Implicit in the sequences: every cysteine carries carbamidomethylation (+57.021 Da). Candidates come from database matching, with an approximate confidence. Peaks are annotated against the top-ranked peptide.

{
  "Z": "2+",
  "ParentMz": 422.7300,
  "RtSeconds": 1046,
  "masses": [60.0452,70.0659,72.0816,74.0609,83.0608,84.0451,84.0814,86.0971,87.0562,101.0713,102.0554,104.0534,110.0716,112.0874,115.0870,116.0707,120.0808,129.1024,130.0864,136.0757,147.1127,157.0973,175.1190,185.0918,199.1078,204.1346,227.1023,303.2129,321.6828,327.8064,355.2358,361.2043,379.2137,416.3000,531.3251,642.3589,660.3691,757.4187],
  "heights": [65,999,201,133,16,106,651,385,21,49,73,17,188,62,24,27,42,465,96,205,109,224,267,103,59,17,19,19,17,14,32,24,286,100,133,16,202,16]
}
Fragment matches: 175.1190: y1 +R, 303.2129: y2 +K, 416.3000: y3 +L, 531.3251: y4 +D, 660.3691: y5 +E, 757.4187: y6 +P, 379.2137: y6^2, 185.0918: b2 +SP, 642.3589: y5-18, 321.6828: y5-18^2, 60.0452: a1, 157.0973: a2, 199.1078: internal PE-28, 227.1023: internal PE, 70.0659: immonium P, 84.0451: immonium E-18, 84.0814: immonium K-17, 86.0971: immonium L/I, 102.0554: immonium E, 112.0874: immonium R-17
Top candidate: SPEDLKR
Confidence: 0.99
Lower-ranked matches: none in contention
Precursor mass error: +0.5 ppm
Matched intensity: 69%
Order not fixed by the main ion series: none

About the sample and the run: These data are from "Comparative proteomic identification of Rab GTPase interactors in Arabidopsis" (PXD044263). The sample was obtained from Arabidopsis thaliana. Proteolysis: trypsin. Recorded on Q Exactive.